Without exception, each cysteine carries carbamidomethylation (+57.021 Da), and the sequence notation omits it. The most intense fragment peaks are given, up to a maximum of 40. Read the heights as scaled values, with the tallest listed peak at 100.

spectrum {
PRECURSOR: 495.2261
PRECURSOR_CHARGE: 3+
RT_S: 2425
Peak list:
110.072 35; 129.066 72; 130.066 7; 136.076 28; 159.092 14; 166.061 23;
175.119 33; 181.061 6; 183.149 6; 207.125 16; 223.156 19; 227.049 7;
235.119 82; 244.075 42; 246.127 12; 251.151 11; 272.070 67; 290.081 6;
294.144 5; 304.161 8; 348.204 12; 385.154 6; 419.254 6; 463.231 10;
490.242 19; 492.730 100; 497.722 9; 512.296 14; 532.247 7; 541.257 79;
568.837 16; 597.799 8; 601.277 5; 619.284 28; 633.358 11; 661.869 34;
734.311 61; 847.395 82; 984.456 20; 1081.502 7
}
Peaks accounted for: 110.072 H immonium, 159.092 W immonium, 175.119 y1, 207.125 int PH-CO, 223.156 int HI-CO, 235.119 int PH, 251.151 int HI, 272.070 b2-H2O, 290.081 b2, 304.161 y2, 348.204 int LPH, 385.154 b3-H2O, 463.231 int PHID, 490.242 y3, 492.730 y7 2+, 497.722 b8 2+, 532.247 y8-H2O 2+, 541.257 y8 2+, 597.799 y9 2+, 601.277 y4-H2O, 619.284 y4, 734.311 y5, 847.395 y6, 984.456 y7, 1081.502 y8
Proposed peptide: ECLPHIDEWER, 99%
Calculated mass: 1482.6562 Da
Bond coverage: 9 of 10
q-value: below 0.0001
From protein: Acyl-CoA dehydrogenase, long-chain specific (LCAD) (FRAAL2362, Q0RN78)
Taxon: Frankia alni
Measured neutral mass: 1482.656 Da

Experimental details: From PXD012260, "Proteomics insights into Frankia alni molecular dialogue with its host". The sample originates from Frankia alni ACN14a. Sample conditions: strain: ACN14a. Protease: trypsin. MS instrument: Q Exactive.